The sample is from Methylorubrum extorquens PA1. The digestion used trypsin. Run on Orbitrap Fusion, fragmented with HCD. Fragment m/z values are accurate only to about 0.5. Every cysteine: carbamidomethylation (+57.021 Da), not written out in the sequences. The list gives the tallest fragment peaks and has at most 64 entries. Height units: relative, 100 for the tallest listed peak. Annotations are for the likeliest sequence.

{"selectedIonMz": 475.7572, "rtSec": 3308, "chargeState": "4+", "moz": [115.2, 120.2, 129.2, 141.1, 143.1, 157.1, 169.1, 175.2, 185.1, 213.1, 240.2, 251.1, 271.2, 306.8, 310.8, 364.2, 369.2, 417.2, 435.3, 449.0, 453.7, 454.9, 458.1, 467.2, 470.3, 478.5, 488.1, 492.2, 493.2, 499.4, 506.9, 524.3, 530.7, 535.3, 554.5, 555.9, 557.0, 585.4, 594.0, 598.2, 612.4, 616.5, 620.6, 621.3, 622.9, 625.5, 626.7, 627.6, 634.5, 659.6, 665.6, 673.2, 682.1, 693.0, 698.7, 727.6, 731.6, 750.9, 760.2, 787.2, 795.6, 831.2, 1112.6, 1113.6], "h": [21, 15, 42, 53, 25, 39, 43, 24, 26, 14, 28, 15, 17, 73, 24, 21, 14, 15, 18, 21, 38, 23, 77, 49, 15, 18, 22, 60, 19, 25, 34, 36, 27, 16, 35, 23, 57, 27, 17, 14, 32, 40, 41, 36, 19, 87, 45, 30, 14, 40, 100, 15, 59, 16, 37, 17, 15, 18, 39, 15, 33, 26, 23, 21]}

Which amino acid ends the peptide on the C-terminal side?
Arginine (R).

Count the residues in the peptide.
18 residues long.

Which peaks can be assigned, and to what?
imm F at 120.2, a2 at 141.1, y1-18 at 157.1, b2 at 169.1, y1 at 175.2, b3 at 240.2, y2-17 at 271.2, y5(2+) at 310.8, b5-18 at 364.2, y3-18 or y10(3+) at 417.2, y3 at 435.3, y7(2+) or y11-18(3+) at 449.0, y12(3+) at 488.1, y4 at 492.2, y4 13C at 493.2, y14(3+) at 530.7, y15(3+) at 554.5, y9(2+) at 557.0, y5 at 620.6, y10(2+) at 625.5, y11(2+) at 682.1, y12(2+) at 731.6, y13(2+) at 760.2, y14(2+) at 795.6, y15(2+) at 831.2, y9 at 1112.6

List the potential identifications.
APAAAGVIHTDFEKGFIR (0.99)

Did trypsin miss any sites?
Total missed: 1 (after K14).

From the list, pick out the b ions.
b2 and b3.

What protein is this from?
Ribosome-binding ATPase YchF (ychF, A0AAX3W8B4), residues 303 to 320 (not unique: other genes encoding it, 1).

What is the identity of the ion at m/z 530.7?
m/z 530.7 is y14(3+): the last 14 residues (AGVIHTDFEKGFIR), charge 3+.